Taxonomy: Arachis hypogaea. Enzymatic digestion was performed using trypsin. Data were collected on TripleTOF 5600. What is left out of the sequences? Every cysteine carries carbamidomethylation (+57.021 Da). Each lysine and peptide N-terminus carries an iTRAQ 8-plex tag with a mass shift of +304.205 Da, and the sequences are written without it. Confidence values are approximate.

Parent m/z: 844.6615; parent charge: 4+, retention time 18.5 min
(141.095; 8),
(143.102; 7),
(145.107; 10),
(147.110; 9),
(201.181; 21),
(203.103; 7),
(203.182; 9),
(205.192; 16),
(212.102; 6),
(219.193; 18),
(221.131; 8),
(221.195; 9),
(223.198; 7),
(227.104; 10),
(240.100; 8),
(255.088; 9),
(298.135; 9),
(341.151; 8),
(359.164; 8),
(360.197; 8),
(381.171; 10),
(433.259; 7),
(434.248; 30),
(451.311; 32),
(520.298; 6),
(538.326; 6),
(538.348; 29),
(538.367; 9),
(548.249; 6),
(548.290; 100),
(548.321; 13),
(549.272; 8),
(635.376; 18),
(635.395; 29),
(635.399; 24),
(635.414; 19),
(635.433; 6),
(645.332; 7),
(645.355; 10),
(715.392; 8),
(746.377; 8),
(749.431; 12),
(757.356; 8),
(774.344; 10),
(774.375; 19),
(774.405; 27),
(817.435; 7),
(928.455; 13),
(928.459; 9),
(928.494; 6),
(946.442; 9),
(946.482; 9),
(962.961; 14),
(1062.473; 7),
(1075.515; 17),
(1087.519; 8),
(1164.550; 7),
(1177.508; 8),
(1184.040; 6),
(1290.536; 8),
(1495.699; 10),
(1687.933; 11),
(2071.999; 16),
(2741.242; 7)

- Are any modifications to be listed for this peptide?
  No modification to report.

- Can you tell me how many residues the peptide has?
  Residues: 24.

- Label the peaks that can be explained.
  451.311  y1 +K
538.348  y2 +S
635.399  y3 +P
749.431  y4 +N
962.961  y14²⁺
2071.999  y15 +F
434.248  b1 +E
548.290  b2 +N
645.355  b3 +P
774.405  b4 +E
946.482  b6 +AT
1075.515  b7 +E
1184.040  b18²⁺
2741.242  b21 +MEN
757.356  b4-NH3
928.459  b6-H2O
520.298  a2
212.102  internal NP
227.104  internal PE
359.164  internal SRD

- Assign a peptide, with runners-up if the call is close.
  ENPEATEQTFNSNISRDEMENPSK
Chance of being right: 0.99

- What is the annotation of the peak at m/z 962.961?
  m/z 962.961, ion y14²⁺, the last 14 residues (NSNISRDEMENPSK), charge 2+.

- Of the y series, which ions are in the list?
  y1, y2, y3, y4, y14 and y15.